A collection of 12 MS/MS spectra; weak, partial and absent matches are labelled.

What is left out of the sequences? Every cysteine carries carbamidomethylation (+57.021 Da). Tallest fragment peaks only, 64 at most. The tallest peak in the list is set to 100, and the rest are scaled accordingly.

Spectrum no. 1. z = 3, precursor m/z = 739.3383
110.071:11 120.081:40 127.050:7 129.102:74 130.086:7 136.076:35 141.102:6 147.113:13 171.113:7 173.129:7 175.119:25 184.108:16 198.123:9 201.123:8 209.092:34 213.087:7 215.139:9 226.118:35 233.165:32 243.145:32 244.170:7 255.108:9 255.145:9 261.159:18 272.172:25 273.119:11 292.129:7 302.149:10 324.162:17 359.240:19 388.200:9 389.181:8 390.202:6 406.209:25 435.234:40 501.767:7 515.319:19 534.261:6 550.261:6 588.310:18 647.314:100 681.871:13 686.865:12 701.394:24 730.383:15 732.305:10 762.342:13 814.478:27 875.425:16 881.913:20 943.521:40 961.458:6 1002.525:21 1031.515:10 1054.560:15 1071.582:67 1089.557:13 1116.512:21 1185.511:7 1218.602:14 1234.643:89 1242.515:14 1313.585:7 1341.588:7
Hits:
1. GSQYW[+15.9949]RFEDGVLDPDYPR: 65%
Fragment ions:
  120.081 imm(F)
  127.050 b(2)-H2O
  136.076 imm(Y)
  175.119 y(1)
  255.108 b(3)-H2O
  255.145 y(2)-NH3
  272.172 y(2)
  273.119 b(3)
  324.162 y(5)++
  435.234 y(3)
  550.261 y(4)
  647.314 y(5)
  762.342 y(6)
  875.425 y(7)
  881.913 y(14)-H2O++
  1031.515 y(9)
  1242.515 b(10)
  1313.585 a(11)
  1341.588 b(11)

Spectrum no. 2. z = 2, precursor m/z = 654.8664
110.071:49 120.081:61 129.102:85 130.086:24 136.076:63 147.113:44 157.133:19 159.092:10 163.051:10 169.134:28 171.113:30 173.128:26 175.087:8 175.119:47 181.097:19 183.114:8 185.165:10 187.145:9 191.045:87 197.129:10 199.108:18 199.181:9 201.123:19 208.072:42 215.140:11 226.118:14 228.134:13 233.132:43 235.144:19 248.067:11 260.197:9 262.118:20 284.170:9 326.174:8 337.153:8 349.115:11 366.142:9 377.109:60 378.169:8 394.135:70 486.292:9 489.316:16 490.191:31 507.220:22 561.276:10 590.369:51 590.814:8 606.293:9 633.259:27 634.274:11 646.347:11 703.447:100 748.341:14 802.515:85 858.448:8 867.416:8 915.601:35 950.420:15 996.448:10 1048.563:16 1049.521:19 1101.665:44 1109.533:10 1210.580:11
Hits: no reliable match

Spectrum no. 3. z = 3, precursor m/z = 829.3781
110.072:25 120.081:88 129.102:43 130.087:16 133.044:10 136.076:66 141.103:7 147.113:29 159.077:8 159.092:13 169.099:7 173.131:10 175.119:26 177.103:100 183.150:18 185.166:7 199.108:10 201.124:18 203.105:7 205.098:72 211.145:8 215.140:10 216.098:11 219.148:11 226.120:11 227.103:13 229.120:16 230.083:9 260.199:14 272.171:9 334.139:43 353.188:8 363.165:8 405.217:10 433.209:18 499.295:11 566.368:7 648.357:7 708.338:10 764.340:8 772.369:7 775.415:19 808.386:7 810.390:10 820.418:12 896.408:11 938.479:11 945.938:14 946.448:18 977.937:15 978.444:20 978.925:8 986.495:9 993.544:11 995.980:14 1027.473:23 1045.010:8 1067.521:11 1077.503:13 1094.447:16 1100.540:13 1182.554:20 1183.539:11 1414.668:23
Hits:
1. GFEVVYM[+15.9949]TEPIDEYCVQQLK with a sodium ion in place of a proton (+21.982 Da); the site is not settled: 90%
Fragment ions:
  120.081 imm(F)
  129.102 y(1)-H2O
  130.087 y(1)-NH3
  133.044 imm(C(cam))
  136.076 imm(Y)
  147.113 y(1)
  177.103 a(2)
  183.150 int. PI-CO
  199.108 int. EP-CO
  201.124 int. EV-CO
  205.098 b(2)
  211.145 int. PI
  227.103 int. EP
  229.120 int. EV
  260.199 y(2)
  334.139 b(3)
  405.217 a(4)
  433.209 b(4)
  499.295 y(4)-NH3
  772.369 y(12)++
  775.415 y(6)
  896.408 y(14)++
  938.479 y(7)
  945.938 y(15)-CH4SO++
  977.937 y(15)++
  978.444 y(15)++ isotope
  1027.473 y(16)++
  1067.521 y(8)
  1414.668 y(11)

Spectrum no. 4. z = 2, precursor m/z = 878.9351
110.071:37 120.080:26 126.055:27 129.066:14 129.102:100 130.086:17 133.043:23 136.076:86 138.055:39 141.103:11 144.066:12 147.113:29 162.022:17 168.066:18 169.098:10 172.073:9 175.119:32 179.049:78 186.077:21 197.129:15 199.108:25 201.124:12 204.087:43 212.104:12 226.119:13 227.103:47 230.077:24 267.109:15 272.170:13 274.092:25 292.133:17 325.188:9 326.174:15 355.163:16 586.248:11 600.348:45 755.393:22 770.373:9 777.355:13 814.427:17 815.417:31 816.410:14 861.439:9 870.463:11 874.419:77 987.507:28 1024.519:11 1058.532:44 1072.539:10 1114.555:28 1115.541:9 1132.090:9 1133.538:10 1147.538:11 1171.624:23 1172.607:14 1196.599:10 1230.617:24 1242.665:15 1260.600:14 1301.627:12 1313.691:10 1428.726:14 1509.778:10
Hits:
1. DNVDAALALPAHSYSGR: 99%
Molecular formula: C75H117N23O26 | Calculated mass: 1755.8540 Da | Source protein: Vitronectin (VTN, P04004) | Protein positions: 252-268 | Peptide ends: one end was not made by the enzyme | Stretches of unproven order: D1-N2, A11-G16
Fragment ions:
  110.071 imm(H)
  136.076 imm(Y)
  175.119 y(1)
  230.077 b(2)
  586.248 b(6)
  755.393 y(15)-H2O++
  770.373 b(8)
  777.355 y(7)
  874.419 y(8)
  987.507 y(9)
  1058.532 y(10)
  1171.624 y(11)
  1242.665 y(12)
  1313.691 y(13)
  1428.726 y(14)
  1509.778 y(15)-H2O

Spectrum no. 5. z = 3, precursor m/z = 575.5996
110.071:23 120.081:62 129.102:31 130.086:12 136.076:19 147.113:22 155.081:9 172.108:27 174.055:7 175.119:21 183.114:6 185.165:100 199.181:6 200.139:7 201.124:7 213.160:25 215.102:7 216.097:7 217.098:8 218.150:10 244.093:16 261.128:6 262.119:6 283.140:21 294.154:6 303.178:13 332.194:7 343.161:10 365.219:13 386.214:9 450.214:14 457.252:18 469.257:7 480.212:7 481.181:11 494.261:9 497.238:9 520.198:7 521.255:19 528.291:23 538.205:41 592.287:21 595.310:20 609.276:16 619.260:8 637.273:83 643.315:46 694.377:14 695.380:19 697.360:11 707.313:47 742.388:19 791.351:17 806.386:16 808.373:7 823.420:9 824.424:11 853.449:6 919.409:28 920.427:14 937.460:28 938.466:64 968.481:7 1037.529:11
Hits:
1. [+42.0106]-DWHGVPGQVDAAM[+15.9949]AGR: 85%
Molecular formula: C73H109N23O24S | Calculated mass: 1723.7737 Da | Source protein: Vitronectin (VTN, P04004) | Protein positions: 338-353 | Stretches of unproven order: D1-H3, P6-G7, A14-G15
Fragment ions:
  110.071 imm(H)
  175.119 y(1)
  217.098 y(4)-NH3++
  261.128 y(5)++
  283.140 int. PGQ
  294.154 int. HGV
  303.178 y(3)
  343.161 int. QVD
  386.214 y(4)-CH4SO
  450.214 y(4)
  457.252 y(5)-CH4SO
  481.181 b(3)
  497.238 int. PGQVD
  520.198 b(4)-H2O
  521.255 y(5)
  528.291 y(6)-CH4SO
  538.205 b(4)
  592.287 y(6)
  609.276 a(5)
  619.260 b(5)-H2O
  637.273 b(5)
  643.315 y(7)-CH4SO
  707.313 y(7)
  742.388 y(8)-CH4SO
  791.351 b(7)
  806.386 y(8)
  919.409 b(8)

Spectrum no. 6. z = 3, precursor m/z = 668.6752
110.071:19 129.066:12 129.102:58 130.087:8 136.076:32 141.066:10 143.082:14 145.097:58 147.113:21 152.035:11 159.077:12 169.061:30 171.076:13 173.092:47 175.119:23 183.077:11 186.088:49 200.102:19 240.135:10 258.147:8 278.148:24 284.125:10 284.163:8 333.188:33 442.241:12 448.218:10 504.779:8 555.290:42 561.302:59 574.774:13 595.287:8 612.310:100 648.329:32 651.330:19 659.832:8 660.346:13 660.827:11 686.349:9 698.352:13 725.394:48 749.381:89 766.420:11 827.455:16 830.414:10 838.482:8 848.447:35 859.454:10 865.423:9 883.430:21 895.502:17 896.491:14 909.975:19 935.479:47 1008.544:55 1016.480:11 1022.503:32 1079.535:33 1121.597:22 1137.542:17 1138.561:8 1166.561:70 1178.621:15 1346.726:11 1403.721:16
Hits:
1. GQTGEKGPAGP[+15.9949]P[+15.9949]GLLGP[+15.9949]P[+15.9949]GPR: 65%
Fragment ions:
  129.066 int. AG
  141.066 int. TG-H2O
  143.082 int. GP[+15.9949]-CO
  159.077 int. TG
  169.061 b(2)-NH3
  171.076 int. GP[+15.9949]
  175.119 y(1)
  186.088 b(2)
  240.135 int. EK-H2O
  258.147 int. EK
  278.148 y(5)++
  284.125 int. GP[+15.9949]P[+15.9949]
  284.163 int. P[+15.9949]GL
  442.241 y(4)
  504.779 y(10)++
  555.290 y(5)
  561.302 y(11)++
  574.774 b(13)-H2O++
  595.287 y(6)-NH3
  612.310 y(6)
  725.394 y(7)
  766.420 y(16)++
  838.482 y(8)
  859.454 y(18)++
  865.423 b(10)-H2O
  883.430 b(10)
  895.502 y(9)
  909.975 y(19)++
  1008.544 y(10)
  1121.597 y(11)
  1166.561 b(13)
  1178.621 y(12)
  1346.726 y(14)
  1403.721 y(15)

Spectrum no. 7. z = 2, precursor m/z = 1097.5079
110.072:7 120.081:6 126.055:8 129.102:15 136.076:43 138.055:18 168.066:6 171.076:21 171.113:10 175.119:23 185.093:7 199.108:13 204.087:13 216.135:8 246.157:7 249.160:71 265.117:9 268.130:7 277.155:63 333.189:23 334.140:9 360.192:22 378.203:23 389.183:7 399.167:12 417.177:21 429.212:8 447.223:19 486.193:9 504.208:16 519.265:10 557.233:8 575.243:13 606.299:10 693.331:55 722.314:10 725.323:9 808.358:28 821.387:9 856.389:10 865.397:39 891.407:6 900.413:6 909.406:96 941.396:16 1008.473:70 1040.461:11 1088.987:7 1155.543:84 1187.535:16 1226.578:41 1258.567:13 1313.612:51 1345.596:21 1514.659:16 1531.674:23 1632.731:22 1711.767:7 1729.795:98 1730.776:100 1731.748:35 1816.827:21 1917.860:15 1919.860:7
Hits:
1. IYTSPTW[+31.9898]SAFVTDSSWSAR: 90%
Molecular formula: C99H140N24O33 | Calculated mass: 2193.0015 Da | Source protein: Galectin-3-binding protein (LGALS3BP, Q08380) | Protein positions: 408-426 | Stretches of unproven order: I1-Y2
Fragment ions:
  120.081 imm(F)
  136.076 imm(Y)
  171.113 int. PT-CO
  175.119 y(1)
  185.093 int. SP
  199.108 int. PT
  246.157 y(2)
  249.160 a(2)
  265.117 int. YT
  277.155 b(2)
  333.189 y(3)
  360.192 b(3)-H2O
  378.203 b(3)
  399.167 int. PTW[+31.9898]-H2O
  417.177 int. PTW[+31.9898]
  447.223 b(4)-H2O
  504.208 int. SPTW[+31.9898]
  519.265 y(4)
  575.243 int. PTW[+31.9898]SA
  606.299 y(5)
  693.331 y(6)
  722.314 int. PTW[+31.9898]SAF
  808.358 y(7)
  856.389 y(15)-H2O++
  865.397 y(15)++
  909.406 y(8)
  1008.473 y(9)
  1088.987 prec-NH3++
  1155.543 y(10)
  1226.578 y(11)
  1313.612 y(12)
  1514.659 y(13)-NH3
  1531.674 y(13)
  1632.731 y(14)
  1711.767 y(15)-H2O
  1729.795 y(15)
  1816.827 y(16)
  1917.860 y(17)

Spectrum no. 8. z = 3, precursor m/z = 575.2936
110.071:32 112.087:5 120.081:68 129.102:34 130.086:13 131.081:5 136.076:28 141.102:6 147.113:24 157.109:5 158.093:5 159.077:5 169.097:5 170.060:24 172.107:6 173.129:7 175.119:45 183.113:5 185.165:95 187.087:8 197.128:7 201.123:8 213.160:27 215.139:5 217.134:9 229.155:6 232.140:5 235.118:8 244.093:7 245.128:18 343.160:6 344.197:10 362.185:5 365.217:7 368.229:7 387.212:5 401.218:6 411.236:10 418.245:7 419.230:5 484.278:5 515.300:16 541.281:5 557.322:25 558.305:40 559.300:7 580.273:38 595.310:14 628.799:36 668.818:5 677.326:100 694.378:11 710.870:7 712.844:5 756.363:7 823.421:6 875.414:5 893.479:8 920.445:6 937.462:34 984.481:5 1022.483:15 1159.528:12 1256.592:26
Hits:
1. VLSAPPHFH[+15.9949]FGQTNR: 70%
Fragment ions:
  110.071 imm(H)
  112.087 imm(R-NH3)
  120.081 imm(F)
  131.081 int. SA-CO
  141.102 int. AP-CO
  157.109 y(1)-H2O
  158.093 y(1)-NH3
  159.077 int. SA
  169.097 int. AP
  173.129 int. LS-CO
  175.119 y(1)
  183.113 int. LS-H2O
  185.165 a(2)
  201.123 int. LS
  213.160 b(2)
  235.118 int. PH
  580.273 y(9)++
  628.799 y(10)++
  668.818 y(11)-NH3++
  677.326 y(11)++
  712.844 y(12)++
  756.363 y(13)++
  875.414 y(7)
  1022.483 y(8)
  1256.592 y(10)

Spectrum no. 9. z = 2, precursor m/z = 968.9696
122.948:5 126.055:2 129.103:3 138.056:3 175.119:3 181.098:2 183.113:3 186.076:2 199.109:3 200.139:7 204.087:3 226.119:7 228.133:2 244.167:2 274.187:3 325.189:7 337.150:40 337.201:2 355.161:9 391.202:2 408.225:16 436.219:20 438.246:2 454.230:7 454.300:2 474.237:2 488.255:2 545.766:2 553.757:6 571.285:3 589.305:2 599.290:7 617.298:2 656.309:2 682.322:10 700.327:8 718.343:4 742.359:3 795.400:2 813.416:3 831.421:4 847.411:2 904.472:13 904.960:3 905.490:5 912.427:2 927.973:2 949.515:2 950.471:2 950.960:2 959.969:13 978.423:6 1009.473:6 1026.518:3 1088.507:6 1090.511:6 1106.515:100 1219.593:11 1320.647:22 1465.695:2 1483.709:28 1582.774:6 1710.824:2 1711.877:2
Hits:
1. EPQVYTLPPSREEM[+31.9898]TK: 85%
Molecular formula: C83H133N21O30S | Calculated mass: 1935.9248 Da | Stretches of unproven order: E1-P2, S10-K16
Fragment ions:
  129.103 y(1)-H2O
  199.109 a(2)
  200.139 int. QV-CO
  226.119 int. PQ
  228.133 int. QV
  325.189 int. PQV
  337.150 b(3)-H2O
  355.161 b(3)
  436.219 b(4)-H2O
  438.246 int. PPSR
  454.230 b(4)
  553.757 y(9)++
  599.290 b(5)-H2O
  617.298 b(5)
  700.327 b(6)-H2O
  718.343 b(6)
  742.359 y(12)++
  813.416 b(7)-H2O
  831.421 b(7)
  847.411 y(14)-NH3++
  912.427 y(7)
  959.969 prec-H2O++
  1009.473 y(8)
  1088.507 y(9)-H2O
  1106.515 y(9)
  1219.593 y(10)
  1320.647 y(11)
  1465.695 y(12)-H2O
  1483.709 y(12)
  1582.774 y(13)
  1710.824 y(14)

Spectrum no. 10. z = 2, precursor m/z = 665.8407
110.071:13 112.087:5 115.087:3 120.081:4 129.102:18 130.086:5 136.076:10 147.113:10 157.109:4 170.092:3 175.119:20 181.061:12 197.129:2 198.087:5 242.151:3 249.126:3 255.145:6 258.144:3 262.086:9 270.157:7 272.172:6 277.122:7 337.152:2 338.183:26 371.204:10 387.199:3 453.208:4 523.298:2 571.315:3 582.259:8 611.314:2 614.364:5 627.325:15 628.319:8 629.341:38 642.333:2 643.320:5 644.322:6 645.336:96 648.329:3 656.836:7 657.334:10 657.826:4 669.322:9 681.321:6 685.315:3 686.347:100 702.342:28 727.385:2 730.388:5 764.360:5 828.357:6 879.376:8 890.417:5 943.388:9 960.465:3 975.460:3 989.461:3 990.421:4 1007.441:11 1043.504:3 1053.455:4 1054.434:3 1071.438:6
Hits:
1. RVDTVDPP[+15.9949]YPR: 35%
2. RVDTVDP[+15.9949]PYPR: 35%
Localization is not certain.
Fragment ions for the leading candidate:
  112.087 imm(R-NH3)
  136.076 imm(Y)
  157.109 y(1)-H2O
  175.119 y(1)
  255.145 y(2)-NH3
  272.172 y(2)
  371.204 b(3)
  571.315 b(5)
  645.336 y(5)
  656.836 prec-H2O++
  657.334 prec-NH3++
  669.322 b(6)-NH3
  686.347 b(6)

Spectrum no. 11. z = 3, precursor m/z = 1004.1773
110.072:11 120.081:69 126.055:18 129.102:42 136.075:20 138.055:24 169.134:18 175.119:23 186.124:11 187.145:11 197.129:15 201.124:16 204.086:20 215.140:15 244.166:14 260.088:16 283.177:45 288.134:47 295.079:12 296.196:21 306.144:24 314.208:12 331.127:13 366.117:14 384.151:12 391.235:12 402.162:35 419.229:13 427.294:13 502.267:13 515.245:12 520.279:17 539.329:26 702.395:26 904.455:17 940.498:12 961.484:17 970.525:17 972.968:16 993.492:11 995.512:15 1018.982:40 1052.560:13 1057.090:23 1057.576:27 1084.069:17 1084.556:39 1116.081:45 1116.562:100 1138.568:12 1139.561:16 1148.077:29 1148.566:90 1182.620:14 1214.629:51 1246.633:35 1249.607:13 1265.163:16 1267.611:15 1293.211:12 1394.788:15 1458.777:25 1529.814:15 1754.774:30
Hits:
1. ASFITPVPGGVGPMTVAM[+31.9898]LM[+15.9949]QSTVESAKR: 25%
2. ASFITPVPGGVGPM[+31.9898]TVAMLM[+15.9949]QSTVESAKR: 5%
Localization is not certain.
Fragment ions for the leading candidate:
  120.081 imm(F)
  175.119 y(1)
  288.134 b(3)-H2O
  306.144 b(3)
  391.235 a(4)
  419.229 b(4)
  502.267 b(5)-H2O
  520.279 b(5)
  1139.561 y(22)-NH3++
  1148.077 y(22)++

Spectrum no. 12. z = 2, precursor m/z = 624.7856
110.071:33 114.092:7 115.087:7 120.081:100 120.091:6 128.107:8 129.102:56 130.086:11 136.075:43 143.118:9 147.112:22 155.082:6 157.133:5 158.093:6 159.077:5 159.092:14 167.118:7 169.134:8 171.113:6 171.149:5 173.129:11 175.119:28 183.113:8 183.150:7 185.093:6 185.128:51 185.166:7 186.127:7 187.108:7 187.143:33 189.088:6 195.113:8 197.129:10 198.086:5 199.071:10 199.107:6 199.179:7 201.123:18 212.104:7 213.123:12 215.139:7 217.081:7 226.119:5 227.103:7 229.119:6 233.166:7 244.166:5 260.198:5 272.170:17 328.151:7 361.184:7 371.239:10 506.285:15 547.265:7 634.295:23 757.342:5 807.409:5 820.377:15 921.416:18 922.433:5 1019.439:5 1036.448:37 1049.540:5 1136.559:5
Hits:
1. [+42.0106]-AVDTWSWGER: 70%
Fragment ions:
  158.093 y(1)-NH3
  159.092 imm(W)
  175.119 y(1)
  185.128 a(2)
  195.113 b(2)-H2O
  213.123 b(2)
  328.151 b(3)
  361.184 y(3)
  547.265 y(4)
  634.295 y(5)
  820.377 y(6)
  921.416 y(7)
  1036.448 y(8)

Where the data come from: The sample originates from Homo sapiens. The sample: material: integrin adhesion complexes from keratinocytes; time: 72 h culture; extract: DTBP-crosslinked integrin adhesion complex isolation, in-gel trypsin digestion. Protein cleavage by trypsin. Mass spectrometer used: Q Exactive HF.